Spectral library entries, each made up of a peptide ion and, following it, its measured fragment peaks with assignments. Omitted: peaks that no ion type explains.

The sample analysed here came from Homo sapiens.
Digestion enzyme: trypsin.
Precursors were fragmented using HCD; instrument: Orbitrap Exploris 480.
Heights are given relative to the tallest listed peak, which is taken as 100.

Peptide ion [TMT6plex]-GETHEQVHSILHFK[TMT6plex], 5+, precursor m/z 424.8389
110.071 100 H immonium
120.081 26 F immonium
173.128 3 int(SI-CO)
201.123 2 int(SI)
223.155 2 int(LH-CO)
225.098 2 int(HS)
230.170 14 whole tag
251.150 2 int(LH)
287.191 3 b1
327.674 5 b4++
330.705 5 y3++
376.275 28 y1
383.193 3 b8+++
387.249 2 y4++
388.240 6 a2
392.194 6 b5++
412.207 2 b9+++
416.234 11 b2
451.269 2 int(HSIL)
456.225 11 b6++
487.306 2 y6++
489.284 2 a3
499.271 2 b3-H2O
505.760 3 b7++
517.282 7 b3
523.343 24 y2
574.289 2 b8++
608.799 5 b9-H2O++
617.802 3 b9++
654.342 2 b4
660.404 5 y3
665.332 2 b10-H2O++
773.485 2 y4
783.379 2 b5
1010.513 2 b7
Chance of being right: 99%

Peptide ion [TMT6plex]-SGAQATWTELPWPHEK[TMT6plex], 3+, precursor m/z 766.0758
110.071 7 H immonium
159.091 35 W immonium
207.124 4 int(PH-CO)
230.170 12 whole tag
231.097 4 int(TE)
235.119 13 int(PH)
256.144 12 int(PW-CO)
270.124 3 int(TW-H2O)
284.139 11 int(PW)
288.135 4 int(TW)
321.692 29 y3++
370.218 28 y4++
376.275 20 y1
445.261 7 b3
454.745 3 y5-NH3++
505.318 39 y2
511.783 4 y6++
545.325 2 a4
573.318 21 b4
616.364 3 a5
642.376 27 y3
644.356 29 b5
717.407 4 a6
721.412 2 y4-H2O
727.393 14 b6-H2O
739.429 100 y4
745.403 47 b6
913.469 4 b7-H2O
925.509 10 y5
931.481 13 b7
1004.555 2 y6-H2O
1014.519 7 b8-H2O
1022.562 28 y6
1032.532 10 b8
1133.583 6 a9
1143.564 8 b9-H2O
1161.574 35 b9
1246.667 4 y8-H2O
1274.657 13 b10
Chance of being right: 99%

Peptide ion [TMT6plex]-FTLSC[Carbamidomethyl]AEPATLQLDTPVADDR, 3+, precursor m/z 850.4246
120.081 19 F immonium
133.043 18 C(cam) immonium
141.102 22 int(PA-CO)
169.097 29 int(PA)
169.134 12 int(PV-CO)
175.119 48 y1
187.144 14 int(TL-CO)
197.128 9 int(PV)
201.087 10 int(AE)
215.139 7 int(TL)
230.170 39 whole tag
242.150 13 int(LQ)
252.134 50 int(PAT-H2O)
270.145 32 int(PAT)
290.146 67 y2
377.239 11 b1
405.174 10 y3
476.211 9 y4
478.283 28 b2
511.287 6 int(PATLQ)
591.368 29 b3
660.391 15 b4-H2O
672.331 41 y6
678.400 27 b4
773.377 57 y7
810.437 12 a5
820.423 9 b5-H2O
838.433 33 b5
881.478 10 a6
888.405 42 y8
909.464 41 b6
1001.492 26 y9
1010.520 18 a7
1038.510 99 b7
1039.515 100 b7 M+1
1112.533 11 y10-NH3
1113.534 14 y10-NH3 M+1
1129.548 22 y10
1206.611 10 b9
1242.639 10 y11
1289.649 8 b10-H2O
1290.650 8 b10-H2O M+1
1343.671 8 y12
Chance of being right: 90%